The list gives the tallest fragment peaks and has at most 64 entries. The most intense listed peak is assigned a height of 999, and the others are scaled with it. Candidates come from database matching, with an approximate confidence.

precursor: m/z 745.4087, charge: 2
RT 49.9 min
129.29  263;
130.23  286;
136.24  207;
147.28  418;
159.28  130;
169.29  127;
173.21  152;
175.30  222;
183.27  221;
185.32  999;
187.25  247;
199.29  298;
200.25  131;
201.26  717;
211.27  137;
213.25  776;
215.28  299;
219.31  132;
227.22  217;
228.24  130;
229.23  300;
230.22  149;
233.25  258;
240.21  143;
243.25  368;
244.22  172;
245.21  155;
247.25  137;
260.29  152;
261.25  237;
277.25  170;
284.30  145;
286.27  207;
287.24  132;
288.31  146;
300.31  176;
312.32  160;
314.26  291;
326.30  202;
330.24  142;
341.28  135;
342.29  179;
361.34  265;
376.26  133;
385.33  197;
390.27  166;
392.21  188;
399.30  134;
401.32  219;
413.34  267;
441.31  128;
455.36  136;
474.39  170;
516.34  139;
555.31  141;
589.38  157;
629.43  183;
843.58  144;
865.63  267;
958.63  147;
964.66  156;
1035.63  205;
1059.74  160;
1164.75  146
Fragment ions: 175.30 y1 +R, 288.31 y2 +I, 401.32 y3 +L, 516.34 y4 +D, 629.43 y5 +L, 843.58 y7 +TI, 958.63 y8 +D, 1059.74 y9 +T, 229.23 b2 +DI, 330.24 b3 +T, 211.27 b2-H2O, 312.32 b3-H2O, 413.34 b4-H2O, 201.26 a2
ID: DITTTDTILDLIR (prob. 0.99)
Formula: C64H112N16O24; Precursor mass error: -0.5 ppm; Explained intensity: 22%; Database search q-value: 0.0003; Source protein: Amino acid transporter (LOC412382, A0A7M7TFC2); Position in protein: 135-147; Precursor neutral mass: 1488.803 Da; Order not fixed by the main ion series: D1-I2, T7-I8

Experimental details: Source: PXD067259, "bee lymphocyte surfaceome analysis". Species sampled: Apis mellifera. The sample: material: hemocytes; extract: cell-surface tryptic shaving peptides. The protein sample was treated with trypsin for digestion. Setup: Orbitrap Exploris 240, HCD. Fragments were measured at unit resolution, so match them within 0.5 m/z.